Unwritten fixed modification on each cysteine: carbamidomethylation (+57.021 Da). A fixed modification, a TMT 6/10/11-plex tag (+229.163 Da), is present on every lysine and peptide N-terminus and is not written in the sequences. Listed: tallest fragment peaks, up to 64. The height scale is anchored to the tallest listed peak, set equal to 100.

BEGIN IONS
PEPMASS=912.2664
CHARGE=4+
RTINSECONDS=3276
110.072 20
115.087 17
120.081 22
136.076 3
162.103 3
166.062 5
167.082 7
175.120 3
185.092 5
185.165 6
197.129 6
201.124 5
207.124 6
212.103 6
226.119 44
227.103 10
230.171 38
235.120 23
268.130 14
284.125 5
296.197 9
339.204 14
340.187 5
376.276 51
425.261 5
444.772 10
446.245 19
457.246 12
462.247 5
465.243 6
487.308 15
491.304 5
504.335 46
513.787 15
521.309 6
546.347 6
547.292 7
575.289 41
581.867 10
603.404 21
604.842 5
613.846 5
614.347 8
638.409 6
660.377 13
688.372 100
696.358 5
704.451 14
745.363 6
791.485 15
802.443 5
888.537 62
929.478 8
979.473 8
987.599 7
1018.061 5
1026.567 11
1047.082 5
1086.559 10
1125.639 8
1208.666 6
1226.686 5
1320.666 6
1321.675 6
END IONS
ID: TDELPQLVTLPHPNLHGPEILDVPSTVQK
Probability: 0.99
PTMs: only the fixed ones | Theoretical neutral mass: 3645.0183 Da | Error: +5.0 ppm | Share of listed intensity explained: 75% | Bond coverage: 14 of 28 | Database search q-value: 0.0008 | Protein: Fibronectin (Fn1, P11276) | Species: Mus musculus | Order taken from the database: T1-D2, P5-L7, L10-H16, G17-D22
Fragment ions:
376.276	y1
504.335	y2
603.404	y3
704.451	y4
791.485	y5
888.537	y6
444.772	y6 2+
987.599	y7
446.245	b2
575.289	b3
688.372	b4
1026.567	b7
1125.639	b8
1226.686	b9
1018.061	b16 2+
487.308	y2-NH3
1208.666	b9-H2O
547.292	a3
660.377	a4
167.082	internal PS-H2O
185.092	internal PS
197.129	internal VP
201.124	internal VT
207.124	internal PH-CO
212.103	internal PN
226.119	internal PQ
227.103	internal PE
235.120	internal PH
284.125	internal GPE
339.204	internal LPQ
340.187	internal ELP
462.247	internal HPNL
696.358	internal PHPNLH
110.072	Imm-H
230.171	tag ion

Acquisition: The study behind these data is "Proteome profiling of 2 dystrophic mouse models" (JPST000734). The biological source of the sample is Mus musculus. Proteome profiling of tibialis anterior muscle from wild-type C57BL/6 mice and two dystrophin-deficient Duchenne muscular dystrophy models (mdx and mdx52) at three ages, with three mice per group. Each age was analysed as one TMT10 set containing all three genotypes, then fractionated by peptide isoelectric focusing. Sample conditions: strain: C57BL/6 background; material: tibialis anterior muscle; health: mixed: healthy and Duchenne muscular dystrophy models; time: 80 weeks of age; multiplexed genotypes: wild type, mdx, mdx52 (3 mice each); fraction: IEF fraction 61. Proteins were proteolysed with trypsin. Run on Q Exactive, fragmented with HCD.